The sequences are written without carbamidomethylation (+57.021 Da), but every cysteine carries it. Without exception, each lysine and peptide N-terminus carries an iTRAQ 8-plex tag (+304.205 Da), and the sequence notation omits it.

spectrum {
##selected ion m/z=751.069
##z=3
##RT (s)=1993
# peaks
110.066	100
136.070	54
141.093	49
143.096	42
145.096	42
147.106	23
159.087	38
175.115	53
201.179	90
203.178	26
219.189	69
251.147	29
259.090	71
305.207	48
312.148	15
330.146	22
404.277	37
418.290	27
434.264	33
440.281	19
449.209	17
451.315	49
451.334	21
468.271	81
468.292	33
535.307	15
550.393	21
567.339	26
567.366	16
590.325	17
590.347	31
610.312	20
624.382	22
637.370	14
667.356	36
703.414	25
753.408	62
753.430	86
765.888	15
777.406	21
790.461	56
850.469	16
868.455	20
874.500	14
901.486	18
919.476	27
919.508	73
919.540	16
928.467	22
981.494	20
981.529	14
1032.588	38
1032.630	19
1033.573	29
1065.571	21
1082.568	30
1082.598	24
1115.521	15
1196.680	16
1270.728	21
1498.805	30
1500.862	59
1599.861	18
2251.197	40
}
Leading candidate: YVGEPMTHLESIASSAVR [very high]
Mods: only the fixed ones; Theoretical neutral mass: 2250.1621 Da; Cleavages seen: 10 of 17; From protein: Pyruvate kinase (Ahy_A02g005572, A0A445E7K7); Organism: Arachis hypogaea; Measured neutral mass: 2250.185 Da
Ion assignments:
- y6, 590.33
- y7, 703.41
- y9, 919.48
- y10, 1032.59
- b1, 468.27
- b2, 567.34
- b4, 753.41
- b5, 850.47
- b6, 981.49
- b7, 1082.57
- b8 2+, 610.31
- y5-H2O 2+, 251.15
- y9-H2O, 901.49
- b11-H2O 2+, 765.89
- a1, 440.28
- internal PMT, 330.15

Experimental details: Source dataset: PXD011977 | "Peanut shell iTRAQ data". The sample derives from Arachis hypogaea. Recorded for this sample: run type: fraction series; material: shell; extract: high-pH reversed-phase peptide fraction; itraq channels: mixed treatment conditions. Proteins were digested with trypsin. What were the spectra measured on? TripleTOF 5600.